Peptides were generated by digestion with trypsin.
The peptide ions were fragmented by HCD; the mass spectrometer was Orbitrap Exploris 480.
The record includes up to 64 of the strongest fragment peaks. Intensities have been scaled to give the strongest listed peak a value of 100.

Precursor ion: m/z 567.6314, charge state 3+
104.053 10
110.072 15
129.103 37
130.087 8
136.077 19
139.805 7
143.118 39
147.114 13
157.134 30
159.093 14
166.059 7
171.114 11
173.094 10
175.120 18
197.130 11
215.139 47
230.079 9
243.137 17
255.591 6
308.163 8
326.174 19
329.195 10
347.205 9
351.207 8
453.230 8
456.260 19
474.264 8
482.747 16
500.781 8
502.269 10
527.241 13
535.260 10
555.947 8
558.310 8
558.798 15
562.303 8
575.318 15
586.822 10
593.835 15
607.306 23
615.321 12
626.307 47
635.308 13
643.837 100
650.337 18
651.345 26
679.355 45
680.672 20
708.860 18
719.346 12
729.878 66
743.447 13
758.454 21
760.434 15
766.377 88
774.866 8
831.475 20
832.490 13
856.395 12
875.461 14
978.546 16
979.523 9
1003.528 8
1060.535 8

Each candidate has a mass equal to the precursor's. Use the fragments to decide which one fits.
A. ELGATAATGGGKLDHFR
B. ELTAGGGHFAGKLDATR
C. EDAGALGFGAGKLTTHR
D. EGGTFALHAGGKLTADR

It is B, ELTAGGGHFAGKLDATR.

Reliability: very high, 99%
Ion assignments:
mz,ion
110.072,H immonium
175.120,y1
215.139,a2
243.137,b2
326.174,b3-H2O
329.195,y3-H2O
347.205,y3
558.310,y10^2+
575.318,y5
586.822,y11^2+
615.321,y12^2+
643.837,y13^2+
679.355,y14^2+
729.878,y15^2+
760.434,y7
831.475,y8
978.546,y9